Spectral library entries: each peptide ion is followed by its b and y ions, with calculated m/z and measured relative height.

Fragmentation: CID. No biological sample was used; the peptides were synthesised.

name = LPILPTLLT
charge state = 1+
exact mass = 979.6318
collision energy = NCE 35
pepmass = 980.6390
m/z | Int. (%) | label
:-: | :-: | :-:
324.228 | 11.0 | b3
437.312 | 16.0 | b4
534.365 | 2.0 | b5
544.334 | 64.0 | y5
635.413 | 30.0 | b6
657.418 | 25.0 | y6
748.497 | 100.0 | b7
770.502 | 1.0 | y7
861.581 | 84.0 | b8
867.555 | 4.0 | y8

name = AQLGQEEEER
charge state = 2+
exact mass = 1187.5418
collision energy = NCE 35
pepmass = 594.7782
m/z | Int. (%) | label
:-: | :-: | :-:
175.119 | 2.0 | y1
200.103 | 28.0 | b2
304.162 | 7.0 | y2
313.187 | 20.0 | b3
370.208 | 5.0 | b4
410.178 | 2.0 | y6++
433.204 | 9.0 | y3
438.688 | 1.0 | y7++
495.230 | 36.0 | y8++
498.267 | 6.0 | b5
559.260 | 8.0 | y9++
562.247 | 16.0 | y4
627.310 | 5.0 | b6
691.289 | 21.0 | y5
756.352 | 5.0 | b7
819.348 | 11.0 | y6
876.369 | 86.0 | y7
885.395 | 6.0 | b8
989.453 | 100.0 | y8
1014.437 | 4.0 | b9

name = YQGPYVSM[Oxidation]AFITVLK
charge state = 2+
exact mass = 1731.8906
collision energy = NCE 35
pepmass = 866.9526
m/z | Int. (%) | label
:-: | :-: | :-:
260.197 | 2.0 | y2
292.129 | 7.0 | b2
349.151 | 4.0 | b3
359.265 | 3.0 | y3
460.313 | 13.0 | y4
573.397 | 6.0 | y5
609.267 | 3.0 | b5
692.881 | 24.0 | y12++
708.335 | 17.0 | b6
720.465 | 6.0 | y6
721.392 | 100.0 | y13++
785.421 | 7.0 | y14++
791.503 | 10.0 | y7
795.367 | 2.0 | b7
938.538 | 9.0 | y8
942.403 | 1.0 | b8
1013.440 | 2.0 | b9
1025.570 | 76.0 | y9
1124.638 | 14.0 | y10
1160.508 | 3.0 | b10
1273.592 | 7.0 | b11
1287.702 | 3.0 | y11
1374.640 | 2.0 | b12
1384.755 | 12.0 | y12
1441.776 | 41.0 | y13
1473.708 | 4.0 | b13
1586.792 | 2.0 | b14

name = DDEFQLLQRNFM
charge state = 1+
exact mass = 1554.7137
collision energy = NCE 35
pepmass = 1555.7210
m/z | Int. (%) | label
:-: | :-: | :-:
695.329 | 1.0 | y5
748.315 | 2.0 | b6
808.413 | 1.0 | y6
861.399 | 2.0 | b7
921.497 | 2.0 | y7
1049.556 | 2.0 | y8
1145.559 | 6.0 | b9
1196.625 | 28.0 | y9
1259.601 | 4.0 | b10
1325.667 | 100.0 | y10
1406.670 | 5.0 | b11
1440.694 | 69.0 | y11

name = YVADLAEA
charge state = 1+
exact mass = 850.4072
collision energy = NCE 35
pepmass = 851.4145
m/z | Int. (%) | label
:-: | :-: | :-:
334.176 | 2.0 | b3
403.219 | 4.0 | y4
449.203 | 5.0 | b4
518.246 | 4.0 | y5
562.287 | 21.0 | b5
589.283 | 9.0 | y6
633.324 | 51.0 | b6
688.351 | 2.0 | y7
762.367 | 100.0 | b7

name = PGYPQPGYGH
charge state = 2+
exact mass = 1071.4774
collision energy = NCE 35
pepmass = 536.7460
m/z | Int. (%) | label
:-: | :-: | :-:
155.081 | 4.0 | b2
156.077 | 2.0 | y1
213.098 | 5.0 | y2
318.145 | 38.0 | b3
376.162 | 3.0 | y3
378.177 | 10.0 | y7++
415.198 | 8.0 | b4
433.183 | 5.0 | y4
459.709 | 22.0 | y8++
488.220 | 10.0 | y9++
530.236 | 55.0 | y5
543.256 | 9.0 | b5
640.309 | 2.0 | b6
658.294 | 6.0 | y6
697.330 | 6.0 | b7
755.347 | 100.0 | y7
860.394 | 10.0 | b8
917.415 | 11.0 | b9
918.410 | 12.0 | y8
975.432 | 5.0 | y9

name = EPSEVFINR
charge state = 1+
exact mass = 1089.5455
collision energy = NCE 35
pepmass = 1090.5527
m/z | Int. (%) | label
:-: | :-: | :-:
542.246 | 1.0 | b5
648.383 | 15.0 | y5
689.314 | 1.0 | b6
777.425 | 2.0 | y6
864.457 | 9.0 | y7
961.510 | 100.0 | y8

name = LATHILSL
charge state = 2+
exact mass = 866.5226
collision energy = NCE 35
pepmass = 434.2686
m/z | Int. (%) | label
:-: | :-: | :-:
132.102 | 13.0 | y1
185.128 | 9.0 | b2
219.134 | 70.0 | y2
325.205 | 3.0 | b6++
332.218 | 6.0 | y3
342.208 | 1.0 | y6++
368.721 | 21.0 | b7++
377.727 | 6.0 | y7++
423.235 | 5.0 | b4
445.302 | 2.0 | y4
536.319 | 17.0 | b5
582.361 | 2.0 | y5
649.403 | 100.0 | b6
683.409 | 29.0 | y6
736.435 | 56.0 | b7
754.446 | 10.0 | y7

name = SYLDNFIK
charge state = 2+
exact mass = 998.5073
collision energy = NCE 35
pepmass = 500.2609
m/z | Int. (%) | label
:-: | :-: | :-:
147.113 | 1.0 | y1
251.103 | 30.0 | b2
260.197 | 1.0 | y2
364.187 | 6.0 | b3
375.213 | 3.0 | y6++
456.745 | 3.0 | y7++
479.214 | 2.0 | b4
521.308 | 4.0 | y4
636.335 | 26.0 | y5
749.419 | 100.0 | y6
853.409 | 3.0 | b7

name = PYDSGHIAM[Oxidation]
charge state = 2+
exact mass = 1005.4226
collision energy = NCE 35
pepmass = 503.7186
m/z | Int. (%) | label
:-: | :-: | :-:
166.053 | 31.0 | y1
237.090 | 27.0 | y2
261.123 | 25.0 | b2
329.135 | 6.0 | b6++
350.174 | 15.0 | y3
376.150 | 27.0 | b3
385.677 | 18.0 | b7++
421.196 | 30.0 | b8++
455.192 | 2.0 | y8++
463.182 | 10.0 | b4
487.233 | 5.0 | y4
520.204 | 1.0 | b5
544.255 | 8.0 | y5
631.287 | 27.0 | y6
657.263 | 30.0 | b6
746.314 | 100.0 | y7
770.347 | 45.0 | b7
841.384 | 48.0 | b8
909.377 | 21.0 | y8

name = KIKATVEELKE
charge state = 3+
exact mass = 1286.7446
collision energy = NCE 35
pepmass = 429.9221
m/z | Int. (%) | label
:-: | :-: | :-:
148.060 | 21.0 | y1
195.123 | 2.0 | y3++
242.186 | 14.0 | b2
259.645 | 3.0 | y4++
271.687 | 2.0 | b5++
276.155 | 14.0 | y2
321.221 | 10.0 | b6++
324.166 | 3.0 | y5++
370.281 | 2.0 | b3
373.700 | 7.0 | y6++
385.742 | 7.0 | b7++
389.239 | 28.0 | y3
424.224 | 100.0 | y7++
441.318 | 14.0 | b4
450.263 | 6.0 | b8++
459.743 | 1.0 | y8++
506.806 | 6.0 | b9++
518.282 | 29.0 | y4
523.790 | 23.0 | y9++
542.366 | 4.0 | b5
570.853 | 48.0 | b10++
580.332 | 47.0 | y10++
641.434 | 7.0 | b6
647.325 | 47.0 | y5
746.393 | 4.0 | y6
770.477 | 1.0 | b7
847.441 | 1.0 | y7
899.520 | 3.0 | b8
918.478 | 5.0 | y8
1012.604 | 10.0 | b9